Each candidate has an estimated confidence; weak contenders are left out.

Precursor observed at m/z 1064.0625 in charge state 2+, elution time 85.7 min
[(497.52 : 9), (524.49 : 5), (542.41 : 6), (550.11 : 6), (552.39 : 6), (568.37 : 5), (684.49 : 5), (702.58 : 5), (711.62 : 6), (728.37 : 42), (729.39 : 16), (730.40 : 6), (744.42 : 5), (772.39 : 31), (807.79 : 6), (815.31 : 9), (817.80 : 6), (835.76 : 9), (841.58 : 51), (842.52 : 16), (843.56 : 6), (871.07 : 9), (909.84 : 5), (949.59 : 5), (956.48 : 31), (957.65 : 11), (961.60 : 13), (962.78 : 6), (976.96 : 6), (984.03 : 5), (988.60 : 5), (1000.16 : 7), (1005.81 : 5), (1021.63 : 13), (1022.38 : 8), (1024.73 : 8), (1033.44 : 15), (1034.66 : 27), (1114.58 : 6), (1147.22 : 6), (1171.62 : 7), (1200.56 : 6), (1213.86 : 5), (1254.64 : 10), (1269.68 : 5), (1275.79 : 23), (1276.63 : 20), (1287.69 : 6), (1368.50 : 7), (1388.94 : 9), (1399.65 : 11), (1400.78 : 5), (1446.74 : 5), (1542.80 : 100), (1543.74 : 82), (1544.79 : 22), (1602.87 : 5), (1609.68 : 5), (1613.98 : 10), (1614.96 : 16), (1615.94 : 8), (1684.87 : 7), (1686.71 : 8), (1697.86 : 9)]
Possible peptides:
- K[Carbamyl]EAAAAPGLGYVDLPNTQIR - weak
- [Carbamyl]-KEAAAAPGLGYVDLPNTQIR - very weak
Assignments (first sequence):
ion	m/z
b6-NH3	568.37
y6	728.37
y6 13C	729.39
y14^2	772.39
y7	841.58
y7 13C	842.52
y8	956.48
y8 13C	957.65
b12	1171.62
y10-H2O	1200.56
b13-NH3	1269.68
y11	1275.79
y11 13C	1276.63
y12	1388.94
b14	1399.65
b14 13C	1400.78
y14	1542.80
y14 13C	1543.74
y15	1613.98
y16	1684.87

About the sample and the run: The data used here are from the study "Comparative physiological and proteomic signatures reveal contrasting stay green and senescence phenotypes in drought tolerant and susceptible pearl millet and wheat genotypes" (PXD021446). Organisms in this study: Triticum aestivum and [Pennisetum] glaucum subsp. monodii. The sample: extract: total protein, SDS-PAGE pre-fractionated, in-gel tryptic digest. Proteins were digested with trypsin. Instrument used: LTQ Orbitrap Elite. Fragmentation used: CID. Low-resolution MS/MS; allow 0.5 m/z on fragment masses.